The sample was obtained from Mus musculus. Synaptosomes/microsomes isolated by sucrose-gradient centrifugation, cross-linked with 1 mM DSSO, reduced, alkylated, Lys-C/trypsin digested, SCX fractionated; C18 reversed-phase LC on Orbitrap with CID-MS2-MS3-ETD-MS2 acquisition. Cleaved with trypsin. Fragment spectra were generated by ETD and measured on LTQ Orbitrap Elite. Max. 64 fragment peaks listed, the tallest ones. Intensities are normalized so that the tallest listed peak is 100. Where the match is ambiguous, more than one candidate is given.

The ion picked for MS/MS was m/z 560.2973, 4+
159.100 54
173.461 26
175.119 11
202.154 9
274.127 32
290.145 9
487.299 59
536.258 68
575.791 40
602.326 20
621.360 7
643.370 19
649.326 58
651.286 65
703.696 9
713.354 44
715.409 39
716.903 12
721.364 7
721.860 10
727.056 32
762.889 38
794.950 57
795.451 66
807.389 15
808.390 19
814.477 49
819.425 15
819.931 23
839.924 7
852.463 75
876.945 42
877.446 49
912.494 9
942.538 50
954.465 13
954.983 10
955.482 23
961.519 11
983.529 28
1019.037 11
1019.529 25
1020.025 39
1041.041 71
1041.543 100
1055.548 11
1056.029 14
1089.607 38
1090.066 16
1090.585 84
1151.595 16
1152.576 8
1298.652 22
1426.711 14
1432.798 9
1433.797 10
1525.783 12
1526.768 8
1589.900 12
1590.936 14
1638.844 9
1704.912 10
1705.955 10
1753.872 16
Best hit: LAERDIVQFVPFRDYVDR - 0.99
Modifications: none; Molecular formula: C102H156N28O29; Calculated monoisotopic mass: 2237.1593 Da; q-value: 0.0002; From protein: Copine-5 (Cpne5, Q8JZW4); Location: 514-531; Order not shown by the fragments: E3-R4, V10-P11, Y15-V16
Peak annotations:
159.100,z1+
175.119,y1+
202.154,c2+
274.127,z2+
290.145,y2+
487.299,c4+
536.258,z4+
575.791,z9++
602.326,c5+
643.370,c11++
649.326,z10++
651.286,z5+
703.696,z17+++
713.354,z11++
715.409,c6+
716.903,c12++
762.889,z12++
794.950,c13++
795.451,c13++ 13C
807.389,z6+
808.390,z6+H+
814.477,c7+
819.425,z13++
819.931,z13++ 13C
852.463,c14++
876.945,z14++
877.446,z14++ 13C
942.538,c8+
983.529,c16++
1041.041,c17++
1041.543,c17++ 13C
1089.607,c9+
1298.652,z10+H+
1426.711,z11+H+
1432.798,c12+
1433.797,c12+ 13C
1525.783,z12+H+